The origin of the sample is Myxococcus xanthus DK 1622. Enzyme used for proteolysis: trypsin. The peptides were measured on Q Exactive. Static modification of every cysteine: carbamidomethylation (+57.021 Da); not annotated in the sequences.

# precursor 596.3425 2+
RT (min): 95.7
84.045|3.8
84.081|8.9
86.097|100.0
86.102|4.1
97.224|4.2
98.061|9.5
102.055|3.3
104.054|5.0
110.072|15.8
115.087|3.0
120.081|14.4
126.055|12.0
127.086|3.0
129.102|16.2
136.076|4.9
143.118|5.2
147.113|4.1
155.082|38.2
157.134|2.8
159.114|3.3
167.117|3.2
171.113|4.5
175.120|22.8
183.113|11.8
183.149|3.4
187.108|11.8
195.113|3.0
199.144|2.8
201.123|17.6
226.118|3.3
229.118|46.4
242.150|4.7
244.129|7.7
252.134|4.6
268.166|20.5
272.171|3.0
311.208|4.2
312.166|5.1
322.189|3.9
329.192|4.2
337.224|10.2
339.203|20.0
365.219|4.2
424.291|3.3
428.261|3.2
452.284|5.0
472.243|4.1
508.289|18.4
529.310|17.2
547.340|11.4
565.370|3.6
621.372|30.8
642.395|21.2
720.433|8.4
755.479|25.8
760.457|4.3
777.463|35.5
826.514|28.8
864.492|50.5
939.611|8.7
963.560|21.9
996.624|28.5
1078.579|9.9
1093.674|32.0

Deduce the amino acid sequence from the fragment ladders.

The uncharged mass of the precursor at m/z 596.3425 (2+) is 1190.670 Da.

y ions in order from the C-terminus, measured from water plus a proton (19.018):
y1 175.120: +156.102 = R
y2 322.189: +147.069 = F
y4 508.289: +186.100 = a gap, perhaps S + V
y5 621.372: +113.083 = L/I
y6 720.433: +99.061 = V
y7 777.463: +57.030 = G
y8 864.492: +87.029 = S
y9 963.560: +99.068 = V
y10 1078.579: +115.019 = D
MH+ minus the last y ion: 113.10 = L/I

b fragments, read from the N-terminus, starting with one proton (1.007):
b2 229.118: +228.111 = a gap, perhaps D + L/I, or E + V, or M + P
b ion 472.243: +243.125 = a gap, perhaps D + K, or R + S

Together the steps give LDVSGVL[gap 186.100]FR, with each open stretch written as its mass. Each L may be isoleucine.

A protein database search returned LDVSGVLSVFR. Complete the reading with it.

186.100: SV, 186.100 by calculation
Calculated mass 1190.666 Da; observed 1190.670 Da.

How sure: firm, 99%
Ions assigned: 86.097 is immonium L/I | 120.081 is immonium F | 159.114 is internal-VS-CO | 175.120 is y1 | 187.108 is internal-VS | 201.123 is a2 | 226.118 is internal-VSG-H2O | 229.118 is b2 | 244.129 is internal-VSG | 322.189 is y2 | 472.243 is b5 | 508.289 is y4 | 621.372 is y5 | 720.433 is y6 | 777.463 is y7 | 864.492 is y8 | 963.560 is y9 | 1078.579 is y10